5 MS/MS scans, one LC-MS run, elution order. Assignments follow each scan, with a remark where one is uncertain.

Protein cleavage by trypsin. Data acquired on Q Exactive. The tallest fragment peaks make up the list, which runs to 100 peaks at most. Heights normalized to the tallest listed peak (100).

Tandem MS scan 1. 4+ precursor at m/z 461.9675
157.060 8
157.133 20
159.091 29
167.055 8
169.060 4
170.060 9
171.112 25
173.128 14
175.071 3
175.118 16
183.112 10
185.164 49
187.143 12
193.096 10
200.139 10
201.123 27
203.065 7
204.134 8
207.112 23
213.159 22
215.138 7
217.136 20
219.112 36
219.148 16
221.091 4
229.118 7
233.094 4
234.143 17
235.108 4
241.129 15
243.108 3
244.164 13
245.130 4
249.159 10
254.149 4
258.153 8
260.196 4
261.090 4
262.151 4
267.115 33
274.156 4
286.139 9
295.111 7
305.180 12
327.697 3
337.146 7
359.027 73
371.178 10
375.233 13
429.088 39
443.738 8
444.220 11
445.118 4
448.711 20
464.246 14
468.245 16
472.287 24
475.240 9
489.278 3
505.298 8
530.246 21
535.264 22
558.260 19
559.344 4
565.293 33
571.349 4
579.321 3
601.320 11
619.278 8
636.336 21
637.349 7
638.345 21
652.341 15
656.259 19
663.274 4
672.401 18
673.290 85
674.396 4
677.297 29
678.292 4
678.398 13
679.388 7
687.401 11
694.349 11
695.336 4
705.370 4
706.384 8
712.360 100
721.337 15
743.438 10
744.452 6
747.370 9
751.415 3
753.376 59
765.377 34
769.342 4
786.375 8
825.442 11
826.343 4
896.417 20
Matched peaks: y2 +SK = 234.143 | y4 +KE(+14.02) = 505.298 | y5 +M = 636.336 | y6 +E = 765.377 | y7 +M = 896.417 | y7^2 = 448.711 | y8^2 +Y = 530.246 | b2 +TR = 258.153 | b4 +EG = 444.220 | b5 +N = 558.260 | b6 +D = 673.290 | b6^2 = 337.146 | b7 +L = 786.375 | y6-H2O = 747.370 | b2-NH3 = 241.129 | b6-NH3 = 656.259 | b7-NH3 = 769.342
Candidates:
1) TREGNDLYMEMKE(+14.02)SK | low
2) TREGNDLYMEMK(+14.02)ESK | very low

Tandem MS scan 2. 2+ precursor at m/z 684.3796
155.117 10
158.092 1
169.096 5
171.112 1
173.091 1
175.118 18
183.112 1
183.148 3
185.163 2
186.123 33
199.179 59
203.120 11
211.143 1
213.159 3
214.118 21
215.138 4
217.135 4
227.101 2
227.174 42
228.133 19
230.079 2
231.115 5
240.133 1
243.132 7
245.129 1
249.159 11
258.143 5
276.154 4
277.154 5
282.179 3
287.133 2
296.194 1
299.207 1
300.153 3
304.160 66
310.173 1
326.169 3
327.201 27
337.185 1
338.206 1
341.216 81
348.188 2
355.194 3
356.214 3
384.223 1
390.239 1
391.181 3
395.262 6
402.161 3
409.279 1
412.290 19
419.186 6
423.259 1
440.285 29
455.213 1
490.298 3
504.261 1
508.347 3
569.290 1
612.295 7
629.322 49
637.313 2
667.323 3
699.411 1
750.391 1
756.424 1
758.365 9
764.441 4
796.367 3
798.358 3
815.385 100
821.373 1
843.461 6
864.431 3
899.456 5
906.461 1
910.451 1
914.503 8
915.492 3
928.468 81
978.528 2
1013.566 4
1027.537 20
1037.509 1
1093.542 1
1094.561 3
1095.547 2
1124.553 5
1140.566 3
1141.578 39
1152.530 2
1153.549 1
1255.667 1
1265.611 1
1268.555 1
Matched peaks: none
Candidates: no confident match

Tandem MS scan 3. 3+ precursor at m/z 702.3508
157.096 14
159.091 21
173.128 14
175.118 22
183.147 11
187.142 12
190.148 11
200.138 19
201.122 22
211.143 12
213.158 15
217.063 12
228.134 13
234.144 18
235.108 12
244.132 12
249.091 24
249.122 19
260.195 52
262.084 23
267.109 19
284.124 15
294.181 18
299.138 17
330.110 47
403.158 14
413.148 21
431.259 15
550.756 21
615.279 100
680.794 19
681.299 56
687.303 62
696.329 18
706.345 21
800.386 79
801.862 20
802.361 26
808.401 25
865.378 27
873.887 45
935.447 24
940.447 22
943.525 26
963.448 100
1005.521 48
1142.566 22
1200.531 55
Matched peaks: y2 +IK = 260.195 | y9 = 1005.521 | b6 = 687.303 | b7 +L = 800.386 | b8 +Y = 963.448 | b9^2 +H = 550.756 | b10^2 +E = 615.279 | b11^2 +M = 680.794 | b13^2 +IE = 801.862 | b15^2 +SG = 873.887 | b15-NH3^2 = 865.378 | a8 = 935.447 | int(GV) = 157.096 | int(VI) = 213.158 | int(HE) = 267.109 | b13^2+i = 802.361
Candidates:
1) TREGND(+14.02)LYHEMIESGVIK | very low
2) TRE(+14.02)GNDLYHEMIESGVIK | very low
3) TR(+14.02)EGNDLYHEMIESGVIK | very low

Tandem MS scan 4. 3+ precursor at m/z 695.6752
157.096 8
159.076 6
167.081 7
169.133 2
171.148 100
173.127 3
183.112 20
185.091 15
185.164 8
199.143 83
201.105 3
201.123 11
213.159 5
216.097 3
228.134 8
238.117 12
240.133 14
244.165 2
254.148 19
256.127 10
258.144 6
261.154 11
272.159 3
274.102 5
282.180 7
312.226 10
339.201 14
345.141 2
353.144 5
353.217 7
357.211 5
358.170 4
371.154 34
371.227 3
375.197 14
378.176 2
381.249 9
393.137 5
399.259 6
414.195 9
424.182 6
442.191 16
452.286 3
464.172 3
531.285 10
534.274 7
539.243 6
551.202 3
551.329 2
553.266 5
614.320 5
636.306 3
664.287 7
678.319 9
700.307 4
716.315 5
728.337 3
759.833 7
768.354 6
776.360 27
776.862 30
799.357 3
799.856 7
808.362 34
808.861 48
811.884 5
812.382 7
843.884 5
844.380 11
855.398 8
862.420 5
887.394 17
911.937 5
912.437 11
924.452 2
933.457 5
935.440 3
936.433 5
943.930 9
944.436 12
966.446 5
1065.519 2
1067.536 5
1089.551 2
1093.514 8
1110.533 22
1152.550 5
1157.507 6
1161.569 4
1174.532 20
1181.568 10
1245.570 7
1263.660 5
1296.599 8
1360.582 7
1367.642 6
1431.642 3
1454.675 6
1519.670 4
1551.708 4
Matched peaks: y2 +NK = 261.154 | y3 +N = 375.197 | y5 +GV = 531.285 | y6 +M(+15.99) = 678.319 | y8 +FV = 924.452 | y10 +PM = 1152.550 | y12 +D(+21.98)A = 1360.582 | y13 +A = 1431.642 | y13^2 = 716.315 | y14^2 +S = 759.833 | y15^2 +P = 808.362 | y16^2 +A = 843.884 | y17^2 +S = 887.394 | y18^2 +I = 943.930 | b2 +VV = 199.143 | b3 +I = 312.226 | b4 +S = 399.259 | b9 = 862.420 | b10 +A = 933.457 | b12 +PM = 1161.569 | y3-NH3 = 358.170 | y6-CH4SO = 614.320 | y12-CH4SO = 1296.599 | y15-CH4SO = 1551.708 | y15-CH4SO^2 = 776.360 | y15-H2O^2 = 799.357 | y15-NH3^2 = 799.856 | y16-CH4SO^2 = 811.884 | y17-CH4SO^2 = 855.398 | y18-CH4SO^2 = 911.937 | b4-H2O = 381.249 | b5-H2O = 452.286 | a2 = 171.148 | int(SAP-H2O) = 238.117 | int(ISA-H2O) = 254.148 | int(SAP) = 256.127 | int(ISA) = 272.159 | int(VISA) = 371.227 | int(PSAD(+21.98)) = 393.137 | int(PSAD(+21.98)A) = 464.172 | y15-CH4SO^2+i = 776.862 | y15^2+i = 808.861 | y16-CH4SO^2+i = 812.382 | y18-CH4SO^2+i = 912.437 | y18^2+i = 944.436
Candidates:
1) VVISAPSADAPMFVM(+15.99)GVNNK with a sodium ion in place of a proton (+21.982 Da); the site is not settled | high

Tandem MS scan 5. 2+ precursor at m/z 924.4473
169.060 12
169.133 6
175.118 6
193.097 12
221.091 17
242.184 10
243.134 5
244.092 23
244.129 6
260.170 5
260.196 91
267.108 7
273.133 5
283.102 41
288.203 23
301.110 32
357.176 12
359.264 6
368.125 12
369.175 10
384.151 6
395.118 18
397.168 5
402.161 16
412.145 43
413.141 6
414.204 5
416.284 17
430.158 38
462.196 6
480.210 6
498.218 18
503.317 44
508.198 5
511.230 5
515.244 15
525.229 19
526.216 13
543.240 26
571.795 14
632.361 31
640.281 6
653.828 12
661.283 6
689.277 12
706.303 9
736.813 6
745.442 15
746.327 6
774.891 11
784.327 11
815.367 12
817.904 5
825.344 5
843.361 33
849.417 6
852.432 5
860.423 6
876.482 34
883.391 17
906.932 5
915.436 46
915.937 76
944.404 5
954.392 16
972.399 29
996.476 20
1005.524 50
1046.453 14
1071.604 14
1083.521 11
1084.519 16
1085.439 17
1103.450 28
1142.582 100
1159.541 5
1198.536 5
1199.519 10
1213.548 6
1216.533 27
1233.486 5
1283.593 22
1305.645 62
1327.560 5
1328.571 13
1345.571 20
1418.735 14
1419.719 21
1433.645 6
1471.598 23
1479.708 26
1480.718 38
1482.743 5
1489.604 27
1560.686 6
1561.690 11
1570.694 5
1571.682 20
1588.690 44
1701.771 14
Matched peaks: none
Candidates: no reliable match